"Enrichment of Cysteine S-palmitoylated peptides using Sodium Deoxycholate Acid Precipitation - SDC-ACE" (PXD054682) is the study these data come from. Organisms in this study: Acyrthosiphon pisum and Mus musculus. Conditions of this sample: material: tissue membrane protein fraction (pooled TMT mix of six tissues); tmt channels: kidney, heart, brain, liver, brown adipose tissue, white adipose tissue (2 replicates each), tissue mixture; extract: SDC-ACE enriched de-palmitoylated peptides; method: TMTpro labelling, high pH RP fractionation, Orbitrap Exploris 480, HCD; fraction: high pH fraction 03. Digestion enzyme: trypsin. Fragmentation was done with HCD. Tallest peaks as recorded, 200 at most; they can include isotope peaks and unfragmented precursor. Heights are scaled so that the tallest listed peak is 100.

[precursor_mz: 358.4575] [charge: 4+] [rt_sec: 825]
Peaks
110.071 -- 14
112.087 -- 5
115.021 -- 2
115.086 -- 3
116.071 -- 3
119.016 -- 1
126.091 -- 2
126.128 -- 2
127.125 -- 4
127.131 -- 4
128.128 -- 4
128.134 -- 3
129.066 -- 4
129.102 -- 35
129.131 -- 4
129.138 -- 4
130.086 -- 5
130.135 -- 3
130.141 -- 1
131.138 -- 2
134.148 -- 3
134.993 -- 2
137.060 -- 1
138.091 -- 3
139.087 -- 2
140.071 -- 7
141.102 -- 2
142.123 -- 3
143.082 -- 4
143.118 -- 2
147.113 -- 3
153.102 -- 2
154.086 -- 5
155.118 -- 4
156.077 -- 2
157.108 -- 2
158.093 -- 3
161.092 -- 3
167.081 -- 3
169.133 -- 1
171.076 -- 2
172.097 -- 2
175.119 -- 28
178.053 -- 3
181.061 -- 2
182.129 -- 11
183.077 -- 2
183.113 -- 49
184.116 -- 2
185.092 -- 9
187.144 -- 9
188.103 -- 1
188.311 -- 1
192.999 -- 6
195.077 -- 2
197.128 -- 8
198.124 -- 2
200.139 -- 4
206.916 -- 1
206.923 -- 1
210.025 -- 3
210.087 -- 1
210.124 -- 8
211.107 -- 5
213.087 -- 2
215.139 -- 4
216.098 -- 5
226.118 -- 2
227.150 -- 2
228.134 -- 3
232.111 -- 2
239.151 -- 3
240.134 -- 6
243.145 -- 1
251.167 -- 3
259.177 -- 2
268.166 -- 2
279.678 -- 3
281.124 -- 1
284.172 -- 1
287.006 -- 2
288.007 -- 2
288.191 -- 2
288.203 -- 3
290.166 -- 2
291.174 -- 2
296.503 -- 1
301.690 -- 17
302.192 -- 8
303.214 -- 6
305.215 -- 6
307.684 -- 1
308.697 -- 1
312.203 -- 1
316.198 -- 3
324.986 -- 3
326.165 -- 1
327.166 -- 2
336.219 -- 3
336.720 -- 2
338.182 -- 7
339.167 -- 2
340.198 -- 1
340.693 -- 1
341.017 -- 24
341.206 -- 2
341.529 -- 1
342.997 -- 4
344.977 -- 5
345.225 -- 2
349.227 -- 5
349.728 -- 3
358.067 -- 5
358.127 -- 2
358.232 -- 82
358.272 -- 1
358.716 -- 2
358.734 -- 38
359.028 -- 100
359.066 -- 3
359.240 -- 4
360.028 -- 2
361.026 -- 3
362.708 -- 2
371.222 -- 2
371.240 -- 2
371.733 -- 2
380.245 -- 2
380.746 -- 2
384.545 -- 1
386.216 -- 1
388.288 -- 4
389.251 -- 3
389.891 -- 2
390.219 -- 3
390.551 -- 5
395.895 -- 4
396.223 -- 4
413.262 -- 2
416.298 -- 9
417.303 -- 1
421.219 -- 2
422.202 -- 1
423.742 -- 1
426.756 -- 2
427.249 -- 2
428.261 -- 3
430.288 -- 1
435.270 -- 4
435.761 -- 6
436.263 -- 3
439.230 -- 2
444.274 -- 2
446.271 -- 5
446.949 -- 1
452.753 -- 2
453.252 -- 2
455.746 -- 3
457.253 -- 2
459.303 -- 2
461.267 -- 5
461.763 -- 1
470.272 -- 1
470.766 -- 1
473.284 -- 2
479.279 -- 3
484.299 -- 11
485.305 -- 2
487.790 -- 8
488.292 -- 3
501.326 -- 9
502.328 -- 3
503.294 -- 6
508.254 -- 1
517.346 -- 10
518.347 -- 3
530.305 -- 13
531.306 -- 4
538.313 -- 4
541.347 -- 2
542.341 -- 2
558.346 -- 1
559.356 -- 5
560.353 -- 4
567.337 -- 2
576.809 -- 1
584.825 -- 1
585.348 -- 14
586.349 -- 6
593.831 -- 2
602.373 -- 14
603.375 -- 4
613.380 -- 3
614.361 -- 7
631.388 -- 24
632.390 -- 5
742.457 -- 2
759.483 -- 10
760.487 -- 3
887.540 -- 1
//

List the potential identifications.
QVQTSQKNTLRK (firm)

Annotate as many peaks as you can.
- imm(R-NH3), 112.087
- y1-H2O, 129.102
- y1-NH3, 130.086
- y1, 147.113
- a2, 200.139
- b2-H2O, 210.124
- b2-NH3, 211.107
- b2, 228.134
- y4++, 259.177
- y2, 303.214
- y5-NH3++, 307.684
- y5++, 316.198
- b3-H2O, 338.182
- b3-NH3, 339.167
- y6-H2O++, 371.240
- y6-NH3++, 371.733
- y6++, 380.245
- y6++ isotope, 380.746
- y3, 416.298
- y3 isotope, 417.303
- y7-H2O++, 435.270
- y7-NH3++, 435.761
- y7-NH3++ isotope, 436.263
- b4-H2O, 439.230
- y7++, 444.274
- y8-NH3++, 479.279
- y8++, 487.790
- y8++ isotope, 488.292
- y4, 517.346
- y4 isotope, 518.347
- y9++, 538.313
- y10-NH3++, 593.831
- y5-H2O, 613.380
- y5-NH3, 614.361
- y5, 631.388
- y5 isotope, 632.390
- y6-NH3, 742.457
- y6, 759.483
- y6 isotope, 760.487
- y7, 887.540

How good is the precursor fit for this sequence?
Expected m/z 358.4573; deviation +0.5 ppm.

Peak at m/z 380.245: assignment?
m/z 380.245 = y6++; the last 6 residues (KNTLRK), charge 2+.

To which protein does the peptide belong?
Desmoplakin (Dsp, E9Q557, Mus musculus), residues 2464 to 2475.

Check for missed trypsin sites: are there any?
2 missed: after K7 and R11.